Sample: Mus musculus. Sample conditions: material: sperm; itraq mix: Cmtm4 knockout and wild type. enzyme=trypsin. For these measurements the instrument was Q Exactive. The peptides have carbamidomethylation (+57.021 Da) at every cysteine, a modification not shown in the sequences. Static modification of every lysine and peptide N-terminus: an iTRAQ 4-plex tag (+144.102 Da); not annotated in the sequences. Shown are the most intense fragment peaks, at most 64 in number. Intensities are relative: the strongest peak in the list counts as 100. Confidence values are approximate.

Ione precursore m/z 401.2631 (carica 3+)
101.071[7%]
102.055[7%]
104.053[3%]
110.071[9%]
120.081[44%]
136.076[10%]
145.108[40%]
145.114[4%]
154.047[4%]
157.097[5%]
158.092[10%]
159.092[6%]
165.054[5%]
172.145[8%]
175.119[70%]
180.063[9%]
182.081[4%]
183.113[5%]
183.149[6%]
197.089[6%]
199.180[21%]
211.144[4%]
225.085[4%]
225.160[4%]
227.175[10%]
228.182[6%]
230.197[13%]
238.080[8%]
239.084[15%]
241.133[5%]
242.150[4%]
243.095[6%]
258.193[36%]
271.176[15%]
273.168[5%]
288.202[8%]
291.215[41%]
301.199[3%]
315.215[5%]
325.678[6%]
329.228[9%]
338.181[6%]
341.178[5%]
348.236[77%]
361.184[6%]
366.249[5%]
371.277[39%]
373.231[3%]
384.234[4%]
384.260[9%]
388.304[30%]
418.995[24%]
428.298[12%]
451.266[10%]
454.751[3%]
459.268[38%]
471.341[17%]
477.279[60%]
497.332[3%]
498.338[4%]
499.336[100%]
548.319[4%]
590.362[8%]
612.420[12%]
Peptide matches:
* IIQLIEGK, 99%
Theoretical neutral mass: 1200.7685 Da
Mass error: -0.9 ppm
Share of listed intensity explained: 55%
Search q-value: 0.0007
Source protein: 3'(2'),5'-bisphosphate nucleotidase 1 (Bpnt1, Q9Z0S1)
Measured neutral mass: 1200.767 Da
Order not fixed by the main ion series: none
Peak assignments:
Q immonium 101.071
E immonium 102.055
whole tag 145.108
int LI-CO 199.180
int LI 227.175
a1 230.197
int IQ 242.150
b1 258.193
y1 291.215
y2 348.236
b2 371.277
y3-H2O 459.268
a3 471.341
y3 477.279
b3 499.336
y4 590.362
b4 612.420